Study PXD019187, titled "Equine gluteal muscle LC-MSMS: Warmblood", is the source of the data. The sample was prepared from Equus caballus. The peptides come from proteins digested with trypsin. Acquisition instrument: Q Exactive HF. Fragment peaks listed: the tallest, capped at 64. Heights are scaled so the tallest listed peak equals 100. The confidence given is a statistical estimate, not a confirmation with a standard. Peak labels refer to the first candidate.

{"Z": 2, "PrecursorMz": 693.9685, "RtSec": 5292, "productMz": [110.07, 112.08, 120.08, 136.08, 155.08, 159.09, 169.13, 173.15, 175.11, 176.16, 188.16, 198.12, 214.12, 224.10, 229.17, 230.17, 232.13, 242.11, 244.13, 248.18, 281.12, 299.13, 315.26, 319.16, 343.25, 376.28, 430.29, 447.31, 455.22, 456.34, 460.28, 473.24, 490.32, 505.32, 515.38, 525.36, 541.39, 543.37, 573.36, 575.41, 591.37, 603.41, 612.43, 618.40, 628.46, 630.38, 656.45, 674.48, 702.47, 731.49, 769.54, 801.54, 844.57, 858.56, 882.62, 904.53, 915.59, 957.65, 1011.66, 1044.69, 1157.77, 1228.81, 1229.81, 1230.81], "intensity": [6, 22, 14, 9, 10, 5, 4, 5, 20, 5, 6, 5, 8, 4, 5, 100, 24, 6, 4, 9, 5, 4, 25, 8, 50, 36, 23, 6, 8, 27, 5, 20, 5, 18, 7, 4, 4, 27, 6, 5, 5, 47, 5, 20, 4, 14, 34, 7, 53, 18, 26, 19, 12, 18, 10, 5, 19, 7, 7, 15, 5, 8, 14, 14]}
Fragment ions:
376.28  y1 +K[+229.1629]
505.32  y2 +E
618.40  y3 +L
731.49  y4 +L
844.57  y5 +L
957.65  y6 +L
1044.69  y7 +S
343.25  b1 +[+229.1629]-L
430.29  b2 +S
543.37  b3 +L
656.45  b4 +L
769.54  b5 +L
882.62  b6 +L
1011.66  b7 +E
525.36  b3-H2O
315.26  a1
515.38  a3
628.46  a4
230.17  intact tag
Ranked matches:
1. [+229.1629]-LSLLLLEK[+229.1629]: high
Mods: a TMT 6/10/11-plex tag on the N-terminus and a TMT 6/10/11-plex tag on K8; Chemical formula: C60[13C]8H121N11[15N]2O16; Monoisotopic mass: 1385.9263 Da; Matched intensity: 47%; Bonds covered: 7 of 7; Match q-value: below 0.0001; Protein match: Triokinase/FMN cyclase (TKFC, A0A9L0T180); Location: 435-442; Organism: Equus caballus